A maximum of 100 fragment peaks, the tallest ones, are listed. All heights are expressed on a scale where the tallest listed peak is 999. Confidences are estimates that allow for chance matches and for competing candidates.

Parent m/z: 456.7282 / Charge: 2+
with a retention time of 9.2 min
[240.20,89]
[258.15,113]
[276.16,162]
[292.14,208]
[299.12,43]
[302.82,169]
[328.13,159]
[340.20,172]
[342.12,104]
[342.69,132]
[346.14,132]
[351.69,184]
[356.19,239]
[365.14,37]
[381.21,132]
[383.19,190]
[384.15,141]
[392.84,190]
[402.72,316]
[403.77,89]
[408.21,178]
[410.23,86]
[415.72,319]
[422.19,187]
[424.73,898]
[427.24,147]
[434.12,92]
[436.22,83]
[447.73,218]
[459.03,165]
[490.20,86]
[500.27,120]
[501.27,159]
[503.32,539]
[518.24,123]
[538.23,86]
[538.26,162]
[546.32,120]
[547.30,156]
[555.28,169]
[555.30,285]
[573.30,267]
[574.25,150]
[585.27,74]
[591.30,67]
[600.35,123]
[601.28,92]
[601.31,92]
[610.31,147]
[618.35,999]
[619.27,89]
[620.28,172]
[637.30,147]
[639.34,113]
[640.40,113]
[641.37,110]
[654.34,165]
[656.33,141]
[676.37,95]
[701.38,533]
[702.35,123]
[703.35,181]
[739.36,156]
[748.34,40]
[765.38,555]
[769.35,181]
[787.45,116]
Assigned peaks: 276.16 (y2+ +EK); 503.32 (y4+ +KV); 618.35 (y5+ +D); 765.38 (y6+ +M[Oxidation]); 383.19 (y6++); 538.23 (b4+); 637.30 (b5+ +V); 258.15 (y2-H2O+); 601.31 (y5-NH3+); 701.38 (y6-CH4SO+); 346.14 (b3-CH4SO+); 620.28 (b5-NH3+); 702.35 (b6-CH4SO+); 424.73 (precursor-CH4SO++)
Top hit: FM[Oxidation]DKVEK 99%
Mods: oxidation on M2
Error: -0.4 ppm
Explained intensity: 38%
Backbone bonds with an ion: 5 of 6
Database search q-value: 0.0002
Organism: Brucella abortus
Residues the ladder does not order: E6-K7

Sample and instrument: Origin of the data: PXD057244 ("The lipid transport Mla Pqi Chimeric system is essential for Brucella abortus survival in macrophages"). Material from Brucella abortus was analysed. Recorded for this sample: material: cell lysate; extract: Strep-tag affinity pull-down of MpcA (MagStrep XT beads). Peptides were produced with trypsin as the protease. Source instrument: timsTOF Pro.